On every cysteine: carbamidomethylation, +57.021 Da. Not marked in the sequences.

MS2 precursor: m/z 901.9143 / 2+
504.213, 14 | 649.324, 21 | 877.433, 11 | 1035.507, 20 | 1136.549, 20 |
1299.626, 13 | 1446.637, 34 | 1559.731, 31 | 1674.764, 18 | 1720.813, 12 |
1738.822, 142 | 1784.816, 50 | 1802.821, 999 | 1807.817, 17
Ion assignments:
b5 504.213
y4 649.324
y6 877.433
y8 1035.507
y9 1136.549
y10 1299.626
y11 1446.637
y12 1559.731
y13 1674.764
precursor 1802.821
Putative IDs:
1. GADIM(+15.99)YTGTLDCWRK, probability 90%
Mods: oxidation on M5; Theoretical neutral mass: 1801.8127 Da; Precursor mass error: +0.7 ppm; Bonds covered: 8 of 14; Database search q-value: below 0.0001; Source protein: ADP/ATP translocase 1 (Slc25a4, P48962); Residues: 246-260; Precursor neutral mass: 1801.814 Da; Stretches of unproven order: G1-A2, G8-T9, L10-D11, C12-K15

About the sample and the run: Organism of origin: Mus musculus. Recorded for this sample: extract: BONCAT-labelled protein enrichment (DBCO beads). Digest: trypsin. Instrument: timsTOF Pro.